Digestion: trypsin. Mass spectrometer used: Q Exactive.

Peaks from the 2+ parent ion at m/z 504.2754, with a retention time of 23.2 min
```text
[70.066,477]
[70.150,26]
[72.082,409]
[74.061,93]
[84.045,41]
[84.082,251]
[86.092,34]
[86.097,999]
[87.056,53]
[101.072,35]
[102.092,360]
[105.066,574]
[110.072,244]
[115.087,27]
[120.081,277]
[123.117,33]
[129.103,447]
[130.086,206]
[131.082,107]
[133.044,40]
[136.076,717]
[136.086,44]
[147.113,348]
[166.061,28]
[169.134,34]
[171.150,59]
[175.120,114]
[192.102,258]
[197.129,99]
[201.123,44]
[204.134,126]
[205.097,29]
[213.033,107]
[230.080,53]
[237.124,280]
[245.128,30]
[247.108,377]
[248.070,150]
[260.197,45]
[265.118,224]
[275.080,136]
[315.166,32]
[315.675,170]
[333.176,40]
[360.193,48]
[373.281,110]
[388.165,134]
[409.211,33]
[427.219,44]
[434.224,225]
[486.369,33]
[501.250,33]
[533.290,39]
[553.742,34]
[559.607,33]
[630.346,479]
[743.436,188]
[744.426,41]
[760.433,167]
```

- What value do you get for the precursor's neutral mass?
  1006.536 Da. Working: subtract the proton mass 1.00728 from the m/z, then multiply by 2.

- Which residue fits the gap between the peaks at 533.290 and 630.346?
  Taking the difference yields 97.056, in agreement with proline (P), residue mass 97.053.

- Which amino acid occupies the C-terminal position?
  Lysine (K).

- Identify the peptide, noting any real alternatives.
  YTLPVTEGK, almost certain, 99%

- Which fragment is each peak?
  70.066 imm P, 72.082 imm V, 74.061 imm T, 84.045 imm E-H2O, 84.082 imm K-NH3, 86.097 imm L/I, 129.103 y1-H2O, 130.086 y1-NH3, 136.076 imm Y, 147.113 y1, 169.134 int PV-CO, 197.129 int PV, 201.123 int VT, 204.134 y2, 237.124 a2, 247.108 b2-H2O, 265.118 b2, 315.166 y3-H2O, 315.675 y6^2+, 333.176 y3, 360.193 b3-H2O, 427.219 int PVTE, 434.224 y4, 533.290 y5, 630.346 y6, 743.436 y7

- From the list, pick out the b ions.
  b2.